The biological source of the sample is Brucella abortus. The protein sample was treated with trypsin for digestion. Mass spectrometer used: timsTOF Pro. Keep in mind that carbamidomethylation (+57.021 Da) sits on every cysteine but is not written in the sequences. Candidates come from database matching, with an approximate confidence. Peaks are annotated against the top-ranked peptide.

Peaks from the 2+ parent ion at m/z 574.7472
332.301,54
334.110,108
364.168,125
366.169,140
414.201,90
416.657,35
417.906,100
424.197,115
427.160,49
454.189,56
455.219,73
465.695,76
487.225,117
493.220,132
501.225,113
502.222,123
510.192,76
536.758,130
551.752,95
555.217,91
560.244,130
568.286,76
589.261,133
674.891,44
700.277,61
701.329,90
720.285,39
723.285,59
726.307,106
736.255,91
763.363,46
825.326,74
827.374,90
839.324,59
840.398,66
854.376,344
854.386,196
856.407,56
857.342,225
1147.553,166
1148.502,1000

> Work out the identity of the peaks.
y3 +AFE (366.169); y5 +HG (560.244); y6 +C (720.285); y7 +H (857.342); y8++ +K (493.220); b4 (589.261); b5 +H (726.307); b7 +GA (854.376); b8++ +F (501.225); y7-H2O (839.324); precursor (1148.502)

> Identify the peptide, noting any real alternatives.
YKHCHGAFE
Est. probability: 0.90

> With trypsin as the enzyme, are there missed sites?
1 left uncut: after K2.

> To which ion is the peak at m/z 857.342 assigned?
That's y7 at m/z 857.342, in other words the last 7 residues (HCHGAFE), charge 1+.

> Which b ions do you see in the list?
b4, b5, b7 and b8.

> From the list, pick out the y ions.
y3, y5, y6, y7 and y8.